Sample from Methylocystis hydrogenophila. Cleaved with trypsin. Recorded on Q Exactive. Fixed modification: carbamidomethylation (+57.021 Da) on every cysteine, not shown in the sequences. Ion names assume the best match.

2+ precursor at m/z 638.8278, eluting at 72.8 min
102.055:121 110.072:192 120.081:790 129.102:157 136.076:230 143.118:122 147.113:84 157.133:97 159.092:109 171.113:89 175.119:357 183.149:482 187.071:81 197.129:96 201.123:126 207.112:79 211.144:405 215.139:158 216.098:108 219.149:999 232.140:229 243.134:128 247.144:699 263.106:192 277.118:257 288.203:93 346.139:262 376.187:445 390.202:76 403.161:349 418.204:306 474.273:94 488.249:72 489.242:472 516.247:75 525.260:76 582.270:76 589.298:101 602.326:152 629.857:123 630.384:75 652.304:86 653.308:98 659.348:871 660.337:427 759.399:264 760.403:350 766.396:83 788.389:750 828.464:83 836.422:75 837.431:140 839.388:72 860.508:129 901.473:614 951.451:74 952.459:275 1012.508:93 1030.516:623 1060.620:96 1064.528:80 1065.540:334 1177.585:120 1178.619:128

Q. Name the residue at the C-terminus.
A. That is arginine (R).

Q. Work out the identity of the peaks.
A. y1 (175.119), y2 (232.140), y4 (418.204), y5 (489.242), y6 (602.326), y7 (659.348), y8 (788.389), y9 (901.473), y10 (1030.516), y11 (1177.585), y11(2+) (589.298), b2 (247.144), b3 (376.187), y10-H2O (1012.508), a2 (219.149), internal-GL-CO (143.118), internal-GL (171.113), internal-EG (187.071), internal-EL-CO (215.139), internal-EL (243.134), internal-FE (277.118), internal-FEL (390.202), E immonium (102.055), F immonium (120.081)

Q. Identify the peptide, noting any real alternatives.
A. VFELEGLAGEGR - near certain, 99%

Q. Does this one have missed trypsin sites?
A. None were missed.

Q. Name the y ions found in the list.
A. y1, y2, y4, y5, y6, y7, y8, y9, y10 and y11.